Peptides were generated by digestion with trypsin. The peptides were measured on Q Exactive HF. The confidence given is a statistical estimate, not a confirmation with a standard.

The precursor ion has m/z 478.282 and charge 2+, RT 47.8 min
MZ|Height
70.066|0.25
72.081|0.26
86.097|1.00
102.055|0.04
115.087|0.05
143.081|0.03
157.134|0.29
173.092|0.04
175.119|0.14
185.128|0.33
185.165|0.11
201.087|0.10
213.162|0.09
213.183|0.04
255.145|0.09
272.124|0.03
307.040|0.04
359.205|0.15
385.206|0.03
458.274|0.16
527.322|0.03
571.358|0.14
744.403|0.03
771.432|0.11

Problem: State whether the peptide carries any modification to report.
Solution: No modifications to list.

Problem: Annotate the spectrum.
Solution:
175.12  y1
359.21  y3
458.27  y4
571.36  y5
771.43  y7
185.13  b2
385.21  b4
255.15  y2-17
157.13  a2
115.09  int. AA-28
143.08  int. AA
173.09  int. AE-28
185.17  int. LV-28
201.09  int. AE
213.16  int. LV
272.12  int. AAE
70.07  P immonium
72.08  V immonium
86.10  L/I immonium
102.06  E immonium

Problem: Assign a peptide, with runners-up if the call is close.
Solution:
  LAAELVSPR 0.99

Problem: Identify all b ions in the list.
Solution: b2 and b4.